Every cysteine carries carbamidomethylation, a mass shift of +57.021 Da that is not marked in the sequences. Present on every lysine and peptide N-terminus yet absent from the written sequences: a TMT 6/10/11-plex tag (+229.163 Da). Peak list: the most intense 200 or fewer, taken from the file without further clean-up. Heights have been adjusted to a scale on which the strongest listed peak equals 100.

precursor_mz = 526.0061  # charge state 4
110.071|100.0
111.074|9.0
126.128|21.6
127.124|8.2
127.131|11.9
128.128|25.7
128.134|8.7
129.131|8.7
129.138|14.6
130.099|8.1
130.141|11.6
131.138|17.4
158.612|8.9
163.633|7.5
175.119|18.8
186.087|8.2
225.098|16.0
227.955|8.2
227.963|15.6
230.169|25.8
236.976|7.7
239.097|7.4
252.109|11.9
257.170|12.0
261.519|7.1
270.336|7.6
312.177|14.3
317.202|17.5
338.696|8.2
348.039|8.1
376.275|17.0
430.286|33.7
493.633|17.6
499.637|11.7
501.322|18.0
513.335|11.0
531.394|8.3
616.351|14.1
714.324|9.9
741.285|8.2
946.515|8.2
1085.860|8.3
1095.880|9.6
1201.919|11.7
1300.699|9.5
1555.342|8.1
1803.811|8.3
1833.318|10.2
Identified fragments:
175.119	y1 +R
312.177	y2 +H
714.324	y6
317.202	b1 +S
430.286	b2 +L
501.322	b3 +A
616.351	b4 +D
186.087	GQ internal
225.098	HS internal
110.071	immonium H
230.169	intact tag
126.128	reporter ion
127.124	reporter ion
127.131	reporter ion
128.128	reporter ion
128.134	reporter ion
129.131	reporter ion
129.138	reporter ion
130.141	reporter ion
131.138	reporter ion
111.074	immonium H+i
Matches: {"SLADGQSQHSFSNNSHR": "90%"}
Theoretical neutral mass: 2099.9936 Da; Precursor neutral mass: 2099.995 Da; Residues whose order the peaks leave open: G5-F11, S12-S15

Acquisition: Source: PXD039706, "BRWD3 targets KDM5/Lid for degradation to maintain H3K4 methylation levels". The sample originates from Drosophila melanogaster. Recorded for this sample: material: embryos; time: 18-24 h after egg laying; extract: anti-HA immunoprecipitation; mixed conditions: BRWD3-HA IP and Oregon-R control IP, 3 replicates each. Digestion enzyme: trypsin. Mass spectrometer: Orbitrap Fusion. Fragmentation method: HCD.